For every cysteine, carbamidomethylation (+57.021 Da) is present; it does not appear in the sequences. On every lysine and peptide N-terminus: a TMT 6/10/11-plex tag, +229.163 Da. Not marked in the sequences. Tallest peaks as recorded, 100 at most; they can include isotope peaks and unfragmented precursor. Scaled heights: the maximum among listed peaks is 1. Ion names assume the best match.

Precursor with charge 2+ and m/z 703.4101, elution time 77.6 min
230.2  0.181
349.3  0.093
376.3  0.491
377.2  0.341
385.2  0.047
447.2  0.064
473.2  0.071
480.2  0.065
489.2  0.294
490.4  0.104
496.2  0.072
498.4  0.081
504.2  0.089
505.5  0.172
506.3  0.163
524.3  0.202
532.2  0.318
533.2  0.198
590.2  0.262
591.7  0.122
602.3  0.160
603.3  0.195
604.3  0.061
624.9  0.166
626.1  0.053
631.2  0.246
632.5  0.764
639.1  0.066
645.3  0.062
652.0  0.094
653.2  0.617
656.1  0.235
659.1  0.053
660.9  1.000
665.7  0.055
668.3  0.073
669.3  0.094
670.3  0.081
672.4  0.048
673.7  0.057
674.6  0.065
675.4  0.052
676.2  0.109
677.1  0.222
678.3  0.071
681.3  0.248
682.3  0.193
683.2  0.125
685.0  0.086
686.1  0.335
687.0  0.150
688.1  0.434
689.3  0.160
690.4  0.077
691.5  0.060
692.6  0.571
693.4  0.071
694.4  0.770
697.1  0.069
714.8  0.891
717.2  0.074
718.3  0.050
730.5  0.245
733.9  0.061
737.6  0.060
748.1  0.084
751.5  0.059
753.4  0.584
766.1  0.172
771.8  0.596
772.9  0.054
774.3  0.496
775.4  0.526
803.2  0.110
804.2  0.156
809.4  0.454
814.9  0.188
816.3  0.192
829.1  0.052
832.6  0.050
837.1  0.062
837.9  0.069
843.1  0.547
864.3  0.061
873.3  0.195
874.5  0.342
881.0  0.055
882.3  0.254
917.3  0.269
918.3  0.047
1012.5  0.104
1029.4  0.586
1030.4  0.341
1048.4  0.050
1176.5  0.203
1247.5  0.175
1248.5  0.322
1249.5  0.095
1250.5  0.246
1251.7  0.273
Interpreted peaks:
ion	m/z
y1	376.3
y2	489.2
y3	590.2
y4	753.4
y5	882.3
y6	1029.4
b2	524.3
b3	653.2
b4	816.3
b5	917.3
y5-H2O	864.3
a1	349.3
a2	496.2
b6-H2O or y6-NH3	1012.5
prec-H2O++	694.4
y2 13C	490.4
b5 13C	918.3
Assignment: FFEYTLK, probability 99%
Calculated mass: 1404.8059 Da; Intensity explained: 24%; Cleavages seen: 6 of 6; Species: Mus musculus; Precursor neutral mass: 1404.806 Da

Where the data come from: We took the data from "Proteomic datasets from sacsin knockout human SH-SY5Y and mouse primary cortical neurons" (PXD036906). Species of origin: Mus musculus. Proteins were digested with trypsin. Acquired with CID fragmentation. The fragment scans are low resolution (about ±0.5 m/z).